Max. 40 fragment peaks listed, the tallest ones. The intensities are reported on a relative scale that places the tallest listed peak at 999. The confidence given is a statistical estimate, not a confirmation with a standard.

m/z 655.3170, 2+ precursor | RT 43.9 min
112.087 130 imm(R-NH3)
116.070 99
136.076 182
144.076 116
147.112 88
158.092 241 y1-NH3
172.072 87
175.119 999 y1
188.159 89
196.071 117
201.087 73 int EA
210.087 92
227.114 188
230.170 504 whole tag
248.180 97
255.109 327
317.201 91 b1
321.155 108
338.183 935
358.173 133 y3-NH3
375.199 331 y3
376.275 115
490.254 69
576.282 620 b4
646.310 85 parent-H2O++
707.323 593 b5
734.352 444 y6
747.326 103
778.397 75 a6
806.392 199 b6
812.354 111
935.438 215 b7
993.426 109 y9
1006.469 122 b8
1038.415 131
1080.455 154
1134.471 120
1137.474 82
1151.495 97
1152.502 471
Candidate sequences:
  [+229.1629]-SGSDMVEAER: 99%
Calculated monoisotopic mass: 1308.6183 Da | Error: +0.9 ppm | Matched intensity: 56% | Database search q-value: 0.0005 | From protein: Complement C3 (C3, Q2UVX4) | Protein positions: 333-342 | Protein's organism: Bos taurus | Cleavage: one end was not made by the enzyme

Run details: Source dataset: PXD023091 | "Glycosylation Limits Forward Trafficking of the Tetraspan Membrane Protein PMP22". Source species: Homo sapiens. Recorded for this sample: strain: HEK293; material: cell lysate; treatment: anti-myc co-immunoprecipitation (PMP22 bait); extract: anti-myc immunoprecipitate; method: TMT 6-plex, MudPIT LC-MS/MS. Protease: trypsin. Fragmented by HCD.